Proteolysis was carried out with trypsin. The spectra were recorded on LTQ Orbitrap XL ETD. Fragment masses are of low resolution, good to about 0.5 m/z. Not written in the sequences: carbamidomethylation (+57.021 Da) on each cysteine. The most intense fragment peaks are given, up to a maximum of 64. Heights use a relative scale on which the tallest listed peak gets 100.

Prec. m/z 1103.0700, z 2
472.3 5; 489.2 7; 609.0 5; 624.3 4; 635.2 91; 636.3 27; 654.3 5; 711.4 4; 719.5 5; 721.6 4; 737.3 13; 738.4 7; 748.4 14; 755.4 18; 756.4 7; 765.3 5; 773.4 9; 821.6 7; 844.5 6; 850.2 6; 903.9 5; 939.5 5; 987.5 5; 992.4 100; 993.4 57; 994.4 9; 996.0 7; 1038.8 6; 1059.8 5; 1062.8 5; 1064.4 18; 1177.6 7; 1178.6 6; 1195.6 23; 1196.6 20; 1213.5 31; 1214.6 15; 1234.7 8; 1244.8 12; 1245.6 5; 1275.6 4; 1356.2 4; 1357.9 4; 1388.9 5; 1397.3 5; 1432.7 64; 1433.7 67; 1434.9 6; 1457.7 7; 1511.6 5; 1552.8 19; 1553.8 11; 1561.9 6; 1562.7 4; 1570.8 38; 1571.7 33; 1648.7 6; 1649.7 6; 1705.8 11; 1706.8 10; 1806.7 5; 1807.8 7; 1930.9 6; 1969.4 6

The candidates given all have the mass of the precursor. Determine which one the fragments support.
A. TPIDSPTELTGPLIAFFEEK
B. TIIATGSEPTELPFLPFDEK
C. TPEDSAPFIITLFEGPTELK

B; TIIATGSEPTELPFLPFDEK. Looking at matched b and y ions, we get 1 for A, 16 for B and 5 for C.

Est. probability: 99%
Interpreted peaks: 472.3 [a5] | 635.2 [y5] | 636.3 [y5 isotope] | 748.4 [y6] | 755.4 [b8-H2O] | 756.4 [b8-H2O isotope] | 773.4 [b8] | 844.5 [y15-H2O++] | 903.9 [y16++] | 939.5 [y17++] | 992.4 [y8] | 993.4 [y8 isotope] | 996.0 [y18++] | 1195.6 [b12-H2O] | 1196.6 [b12-H2O isotope] | 1213.5 [b12] | 1214.6 [b12 isotope] | 1234.7 [y10] | 1432.7 [y12] | 1433.7 [y12 isotope] | 1457.7 [b14] | 1552.8 [b15-H2O] | 1553.8 [b15-H2O isotope] | 1570.8 [b15] | 1571.7 [b15 isotope] | 1648.7 [y14] | 1649.7 [y14 isotope] | 1705.8 [y15] | 1706.8 [y15 isotope] | 1806.7 [y16] | 1807.8 [y16 isotope]